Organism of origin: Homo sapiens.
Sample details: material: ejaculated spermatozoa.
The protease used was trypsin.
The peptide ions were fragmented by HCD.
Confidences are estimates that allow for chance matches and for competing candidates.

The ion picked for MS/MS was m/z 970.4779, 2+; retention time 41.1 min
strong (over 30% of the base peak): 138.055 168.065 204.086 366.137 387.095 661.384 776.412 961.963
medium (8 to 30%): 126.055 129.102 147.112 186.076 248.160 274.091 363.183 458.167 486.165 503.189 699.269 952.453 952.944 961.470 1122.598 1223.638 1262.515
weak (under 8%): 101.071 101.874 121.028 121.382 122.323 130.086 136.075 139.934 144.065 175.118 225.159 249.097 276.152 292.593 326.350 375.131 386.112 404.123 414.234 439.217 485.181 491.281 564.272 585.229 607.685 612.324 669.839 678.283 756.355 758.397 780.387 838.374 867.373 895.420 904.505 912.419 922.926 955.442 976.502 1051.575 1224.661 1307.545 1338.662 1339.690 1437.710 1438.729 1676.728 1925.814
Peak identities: 147.112 [y1]; 248.160 [y2]; 363.183 [y3]; 491.281 [y4]; 661.384 [y6]; 776.412 [y7]; 904.505 [y8]; 1051.575 [y9]; 1122.598 [y10]; 1223.638 [y11]; 612.324 [y11 2+]; 1338.662 [y12]; 669.839 [y12 2+]; 404.123 [b3]; 503.189 [b4]; 129.102 [y1-H2O]; 130.086 [y1-NH3]; 758.397 [y7-H2O]; 386.112 [b3-H2O]; 387.095 [b3-NH3]; 485.181 [b4-H2O]; 486.165 [b4-NH3]; 585.229 [b5-NH3]; 699.269 [b6-H2O]; 1262.515 [b11-NH3]; 780.387 [b14-H2O 2+]; 838.374 [b15-NH3 2+]; 101.071 [a1]; 961.470 [parent-H2O 2+]; 961.963 [parent-NH3 2+]; 375.131 [internal C[Carbamidomethyl]DV]; 414.234 [internal KN[Deamidated]GL]
Putative peptide: QC[Carbamidomethyl]DVVDTAFKN[Deamidated]GLKDTK - 0.99
Molecular formula: C82H134N22O30S | Theoretical neutral mass: 1938.9357 Da | Neutral mass: 1938.941 Da